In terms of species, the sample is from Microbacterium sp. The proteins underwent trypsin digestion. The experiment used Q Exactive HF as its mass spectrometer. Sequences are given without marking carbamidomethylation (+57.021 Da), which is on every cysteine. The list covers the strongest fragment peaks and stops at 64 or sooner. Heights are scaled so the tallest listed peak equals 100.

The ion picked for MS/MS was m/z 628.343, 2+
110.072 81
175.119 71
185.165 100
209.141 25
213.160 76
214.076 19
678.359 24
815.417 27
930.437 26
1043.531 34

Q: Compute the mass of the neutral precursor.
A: 1254.671 Da, obtained as 2 × (m/z − 1.00728).

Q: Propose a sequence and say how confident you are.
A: VILDHMASLTR
How sure: 0.99

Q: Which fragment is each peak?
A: imm(H) 110.072; y1 175.119; a2 185.165; b2 213.160; y6 678.359; y7 815.417; y8 930.437; y9 1043.531

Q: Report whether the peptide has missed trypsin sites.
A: Missed cleavages: none.